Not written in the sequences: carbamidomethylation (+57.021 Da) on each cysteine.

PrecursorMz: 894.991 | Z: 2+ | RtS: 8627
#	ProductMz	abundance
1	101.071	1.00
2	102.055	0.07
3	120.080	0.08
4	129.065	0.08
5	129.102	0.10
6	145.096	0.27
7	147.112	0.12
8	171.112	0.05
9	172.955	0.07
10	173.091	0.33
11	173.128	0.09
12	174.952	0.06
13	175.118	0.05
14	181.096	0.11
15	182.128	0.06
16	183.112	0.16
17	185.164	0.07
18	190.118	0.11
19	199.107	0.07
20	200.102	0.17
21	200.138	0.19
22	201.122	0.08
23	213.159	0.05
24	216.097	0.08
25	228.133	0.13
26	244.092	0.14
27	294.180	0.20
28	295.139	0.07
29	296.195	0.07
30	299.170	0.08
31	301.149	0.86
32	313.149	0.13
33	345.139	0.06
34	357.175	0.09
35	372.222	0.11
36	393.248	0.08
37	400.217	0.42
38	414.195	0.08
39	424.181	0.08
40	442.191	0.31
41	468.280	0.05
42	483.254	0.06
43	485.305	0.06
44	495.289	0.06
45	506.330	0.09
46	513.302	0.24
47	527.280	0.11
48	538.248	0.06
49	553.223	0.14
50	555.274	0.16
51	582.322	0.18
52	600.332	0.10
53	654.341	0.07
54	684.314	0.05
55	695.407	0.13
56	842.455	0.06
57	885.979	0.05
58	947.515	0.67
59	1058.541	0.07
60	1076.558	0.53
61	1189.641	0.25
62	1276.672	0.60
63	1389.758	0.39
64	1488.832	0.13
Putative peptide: TAQVLSIEPTNELVFK [near certain]
PTMs: none; Theoretical neutral mass: 1787.9669 Da; Intensity explained: 90%; Protein: Major sperm protein (Bm3796, A0A4E9FNH6); Location: 4-19; Precursor neutral mass: 1787.967 Da
Peak labels:
  147.112 y1
  294.180 y2
  393.248 y3
  506.330 y4
  947.515 y8
  1076.558 y9
  1189.641 y10
  1276.672 y11
  1389.758 y12
  1488.832 y13
  173.091 b2
  301.149 b3
  400.217 b4
  513.302 b5
  600.332 b6
  842.455 b8
  129.102 y1-18
  1058.541 y9-18
  495.289 b5-18
  582.322 b6-18
  695.407 b7-18
  145.096 a2
  372.222 a4
  485.305 a5
  885.979 p-18^2+
  171.112 internal PT-28
  173.128 internal LS-28
  181.096 internal PT-18
  183.112 internal LS-18
  185.164 internal VL-28
  199.107 internal PT
  200.102 internal AQ
  200.138 internal QV-28
  201.122 internal LS
  213.159 internal VL
  216.097 internal TN
  228.133 internal QV
  244.092 internal NE
  295.139 internal PTN-18
  299.170 internal AQV
  313.149 internal PTN
  345.139 internal TNE
  357.175 internal NEL
  442.191 internal EPTN
  555.274 internal PTNEL
  654.341 internal PTNELV
  101.071 Q immonium
  102.055 E immonium
  120.080 F immonium

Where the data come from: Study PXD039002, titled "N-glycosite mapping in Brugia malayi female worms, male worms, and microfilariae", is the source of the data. organism=Brugia malayi. The sample: material: whole worms; time: adult male; treatment: PNGase F deglycosylation in 18O water; extract: total tryptic peptides (no enrichment). Digestion enzyme: trypsin. Instrument: Q Exactive.